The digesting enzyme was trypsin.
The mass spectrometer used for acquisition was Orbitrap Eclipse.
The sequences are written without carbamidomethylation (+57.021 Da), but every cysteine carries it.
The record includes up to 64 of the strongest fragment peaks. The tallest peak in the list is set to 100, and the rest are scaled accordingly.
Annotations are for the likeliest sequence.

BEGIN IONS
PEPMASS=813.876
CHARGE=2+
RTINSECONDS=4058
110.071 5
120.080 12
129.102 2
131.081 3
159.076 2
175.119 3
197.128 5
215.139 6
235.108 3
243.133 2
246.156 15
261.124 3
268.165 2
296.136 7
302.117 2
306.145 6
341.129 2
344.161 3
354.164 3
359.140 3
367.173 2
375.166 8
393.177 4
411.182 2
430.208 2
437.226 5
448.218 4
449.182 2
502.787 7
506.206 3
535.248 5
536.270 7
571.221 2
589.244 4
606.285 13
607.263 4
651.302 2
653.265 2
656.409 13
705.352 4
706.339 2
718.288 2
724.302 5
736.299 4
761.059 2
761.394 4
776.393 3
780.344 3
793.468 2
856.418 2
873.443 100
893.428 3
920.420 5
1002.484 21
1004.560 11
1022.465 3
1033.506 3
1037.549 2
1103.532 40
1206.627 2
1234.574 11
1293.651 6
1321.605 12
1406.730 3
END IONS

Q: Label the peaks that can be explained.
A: 175.119 = y1; 246.156 = y2; 448.218 = y4; 535.248 = y5; 606.285 = y6; 705.352 = y7; 776.393 = y8; 873.443 = y9; 437.226 = y9 2+; 1002.484 = y10; 1103.532 = y11; 1234.574 = y12; 1321.605 = y13; 159.076 = b2; 306.145 = b3; 393.177 = b4; 430.208 = y4-H2O; 856.418 = y9-NH3; 375.166 = b4-H2O; 506.206 = b5-H2O; 736.299 = b7-H2O; 131.081 = a2; 235.108 = int(FS); 268.165 = int(PAV); 120.080 = immonium F

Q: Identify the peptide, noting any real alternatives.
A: {"SAFSMTEPAVASSDAR": "99%"}
Likely co-fragmented peptide: SAHAGNDAPVLLSSDPNHPAVITR/3 at m/z 813.75, with 296.136 = b3; 367.173 = b4; 653.265 = b7; 656.409 = y6; 724.302 = b8; 793.468 = y7; 920.420 = b10; 1004.560 = y9; 1033.506 = b11; 1206.627 = y11; 1293.651 = y12